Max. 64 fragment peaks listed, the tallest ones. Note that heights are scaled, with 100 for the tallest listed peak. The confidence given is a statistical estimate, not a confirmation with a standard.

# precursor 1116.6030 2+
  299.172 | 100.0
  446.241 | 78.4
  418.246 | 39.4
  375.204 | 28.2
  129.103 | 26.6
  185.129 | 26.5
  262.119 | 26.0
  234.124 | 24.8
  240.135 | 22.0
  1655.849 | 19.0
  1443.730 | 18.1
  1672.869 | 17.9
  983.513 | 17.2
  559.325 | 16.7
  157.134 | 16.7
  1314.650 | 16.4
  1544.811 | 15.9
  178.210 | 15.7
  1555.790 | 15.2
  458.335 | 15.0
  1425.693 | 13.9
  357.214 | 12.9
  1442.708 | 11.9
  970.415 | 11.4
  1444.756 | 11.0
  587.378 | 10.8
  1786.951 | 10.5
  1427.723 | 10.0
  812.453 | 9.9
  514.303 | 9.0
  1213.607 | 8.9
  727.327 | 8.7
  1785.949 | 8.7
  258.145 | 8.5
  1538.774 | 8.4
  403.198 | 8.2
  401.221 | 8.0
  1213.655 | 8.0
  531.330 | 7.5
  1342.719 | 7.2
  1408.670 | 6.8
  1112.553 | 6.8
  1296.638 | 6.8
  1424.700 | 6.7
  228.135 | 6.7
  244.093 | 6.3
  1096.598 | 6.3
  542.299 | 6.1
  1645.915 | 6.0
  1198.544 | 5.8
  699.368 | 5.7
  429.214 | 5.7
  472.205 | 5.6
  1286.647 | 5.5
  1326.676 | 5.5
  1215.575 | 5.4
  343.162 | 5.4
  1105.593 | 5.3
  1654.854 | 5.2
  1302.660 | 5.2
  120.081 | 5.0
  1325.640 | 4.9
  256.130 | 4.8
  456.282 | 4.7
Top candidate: unassigned
Observed mass: 2231.191 Da

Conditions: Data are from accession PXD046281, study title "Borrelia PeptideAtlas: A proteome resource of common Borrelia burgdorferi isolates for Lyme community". The biological material was derived from Borreliella burgdorferi. Experimental condition: run type: fraction series; strain: B31-5A4; extract: total proteome, high pH reversed-phase fractionation; fraction: fraction 3.